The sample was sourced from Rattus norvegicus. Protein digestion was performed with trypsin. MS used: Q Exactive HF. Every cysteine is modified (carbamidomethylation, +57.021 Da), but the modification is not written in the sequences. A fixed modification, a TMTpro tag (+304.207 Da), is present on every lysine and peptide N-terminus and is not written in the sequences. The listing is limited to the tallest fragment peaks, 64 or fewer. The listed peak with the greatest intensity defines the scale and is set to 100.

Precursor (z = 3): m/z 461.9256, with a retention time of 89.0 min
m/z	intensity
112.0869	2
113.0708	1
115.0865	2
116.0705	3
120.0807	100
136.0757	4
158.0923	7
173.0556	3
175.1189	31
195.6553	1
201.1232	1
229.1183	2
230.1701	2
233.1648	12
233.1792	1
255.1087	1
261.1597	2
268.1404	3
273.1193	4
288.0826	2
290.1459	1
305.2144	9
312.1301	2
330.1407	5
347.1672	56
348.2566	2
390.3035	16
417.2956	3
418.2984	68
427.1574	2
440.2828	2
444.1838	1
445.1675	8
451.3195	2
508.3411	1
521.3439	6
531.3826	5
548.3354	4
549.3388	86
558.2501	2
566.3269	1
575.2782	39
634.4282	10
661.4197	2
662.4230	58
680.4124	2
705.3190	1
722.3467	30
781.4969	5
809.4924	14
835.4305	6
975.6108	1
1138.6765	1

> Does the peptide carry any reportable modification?
Nope.

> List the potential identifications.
{"IMLFIDGDR": "99%"}

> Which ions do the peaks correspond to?
112.0869 -> imm(R-17) | 120.0807 -> imm(F) | 158.0923 -> y1-17 | 173.0556 -> int. DG | 175.1189 -> y1 | 201.1232 -> int. ID-28 | 229.1183 -> int. ID | 233.1648 -> int. LF-28 | 261.1597 -> int. LF | 273.1193 -> y2-17 | 288.0826 -> int. DGD | 290.1459 -> y2 | 305.2144 -> cleaved tag | 330.1407 -> y3-17 | 347.1672 -> y3 | 390.3035 -> a1 | 418.2984 -> b1 | 444.1838 -> y4-18 | 445.1675 -> y4-17 | 521.3439 -> a2 | 549.3388 -> b2 | 558.2501 -> y5-17 | 575.2782 -> y5 | 634.4282 -> a3 | 662.4230 -> b3 | 705.3190 -> y6-17 | 722.3467 -> y6 | 781.4969 -> a4 | 809.4924 -> b4 | 835.4305 -> y7

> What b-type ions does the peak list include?
b1, b2, b3 and b4.

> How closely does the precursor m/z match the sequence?
With a calculated m/z of 461.9257, the error comes to -0.2 ppm.